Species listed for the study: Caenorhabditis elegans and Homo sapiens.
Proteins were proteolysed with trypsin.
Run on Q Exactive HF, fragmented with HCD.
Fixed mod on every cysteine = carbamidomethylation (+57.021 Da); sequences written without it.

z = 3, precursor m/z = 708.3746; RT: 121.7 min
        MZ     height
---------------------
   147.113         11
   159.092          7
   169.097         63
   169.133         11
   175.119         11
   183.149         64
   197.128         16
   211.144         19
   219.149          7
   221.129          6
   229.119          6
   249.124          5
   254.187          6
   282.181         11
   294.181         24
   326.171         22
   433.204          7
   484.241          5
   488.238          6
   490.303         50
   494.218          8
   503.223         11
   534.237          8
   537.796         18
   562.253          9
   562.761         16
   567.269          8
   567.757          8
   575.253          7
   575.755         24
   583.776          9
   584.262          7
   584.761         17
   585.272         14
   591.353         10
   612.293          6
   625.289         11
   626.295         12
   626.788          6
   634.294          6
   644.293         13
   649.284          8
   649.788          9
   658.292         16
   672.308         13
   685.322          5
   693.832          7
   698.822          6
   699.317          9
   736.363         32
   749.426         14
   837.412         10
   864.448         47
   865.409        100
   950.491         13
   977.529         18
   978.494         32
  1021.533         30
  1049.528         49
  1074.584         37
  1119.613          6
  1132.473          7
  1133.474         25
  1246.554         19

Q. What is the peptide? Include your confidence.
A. VRTYTDEIAPIDSATPVFK
ID confidence: 99%

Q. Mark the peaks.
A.
147.113  y1
169.097  int(AP)
183.149  int(PI-CO)
197.128  y3(2+)
211.144  int(PI)
229.119  int(ID)
282.181  int(IAP)
294.181  y2
326.171  int(PID)
433.204  b7(2+)
484.241  int(PIDSA)
490.303  y4
537.796  y10(2+)
591.353  y5
736.363  b6
749.426  y7
837.412  a7
864.448  y8
865.409  b7
950.491  a8
977.529  y9
978.494  b8
1021.533  a9
1049.528  b9
1074.584  y10

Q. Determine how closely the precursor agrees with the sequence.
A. Calculation gives m/z 708.3722, hence an error of +3.5 ppm.

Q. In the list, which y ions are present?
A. y1, y2, y3, y4, y5, y7, y8, y9 and y10.

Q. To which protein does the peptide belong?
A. NADH dehydrogenase [ubiquinone] iron-sulfur protein 3, mitochondrial (nuo-2, Q86NC2, Caenorhabditis elegans), residues 140 to 158.

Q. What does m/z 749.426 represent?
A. The peak at m/z 749.426 is the ion y7, which here means the last 7 residues (SATPVFK), charge 1+.